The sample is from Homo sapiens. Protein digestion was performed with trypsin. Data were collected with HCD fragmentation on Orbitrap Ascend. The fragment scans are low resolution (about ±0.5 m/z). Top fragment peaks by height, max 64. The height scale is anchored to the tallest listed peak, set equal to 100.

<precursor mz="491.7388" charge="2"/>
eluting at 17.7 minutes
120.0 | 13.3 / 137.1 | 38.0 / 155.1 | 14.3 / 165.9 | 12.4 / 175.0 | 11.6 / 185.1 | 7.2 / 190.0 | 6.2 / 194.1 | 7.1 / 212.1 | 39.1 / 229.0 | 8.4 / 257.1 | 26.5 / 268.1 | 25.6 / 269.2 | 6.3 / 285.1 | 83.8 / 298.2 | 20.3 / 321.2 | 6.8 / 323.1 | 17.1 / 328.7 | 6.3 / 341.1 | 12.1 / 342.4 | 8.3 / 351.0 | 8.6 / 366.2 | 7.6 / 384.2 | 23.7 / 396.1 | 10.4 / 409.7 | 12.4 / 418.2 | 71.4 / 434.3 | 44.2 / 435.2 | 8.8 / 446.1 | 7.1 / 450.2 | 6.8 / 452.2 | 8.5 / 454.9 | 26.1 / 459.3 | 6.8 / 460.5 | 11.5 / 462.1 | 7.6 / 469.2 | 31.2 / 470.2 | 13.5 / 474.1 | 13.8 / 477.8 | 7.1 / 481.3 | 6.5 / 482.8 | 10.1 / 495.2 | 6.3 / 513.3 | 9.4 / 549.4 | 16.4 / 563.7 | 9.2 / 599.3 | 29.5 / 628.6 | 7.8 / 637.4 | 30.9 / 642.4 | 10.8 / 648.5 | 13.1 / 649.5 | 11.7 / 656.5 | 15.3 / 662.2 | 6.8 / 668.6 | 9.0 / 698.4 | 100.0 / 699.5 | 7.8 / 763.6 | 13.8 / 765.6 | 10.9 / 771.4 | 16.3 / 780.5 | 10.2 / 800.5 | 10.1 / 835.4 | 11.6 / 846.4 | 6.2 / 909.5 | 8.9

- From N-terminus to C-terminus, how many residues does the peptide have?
  A total of 8 residues.

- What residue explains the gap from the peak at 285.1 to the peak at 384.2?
  Observed difference: 99.1. Matching residue: valine (V). Residue mass: 99.1.

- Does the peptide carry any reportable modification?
  Yes. To be listed: a heavy SILAC label on K8.

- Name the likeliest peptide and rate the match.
  FHVEEEGK[Label:13C(6)15N(2)]
Estimated probability: 99%

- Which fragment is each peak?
  137.1,y(1)-H2O
155.1,y(1)
194.1,y(2)-H2O
212.1,y(2)
257.1,a(2)
285.1,b(2)
341.1,y(3)
366.2,b(3)-H2O
384.2,b(3)
418.2,y(7)^2
452.2,y(4)-H2O
470.2,y(4)
482.8,precursor-H2O^2
495.2,b(4)-H2O
513.3,b(4)
599.3,y(5)
698.4,y(6)
699.5,y(6) isotope
771.4,b(6)
835.4,y(7)

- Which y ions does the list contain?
  y1, y2, y3, y4, y5, y6 and y7.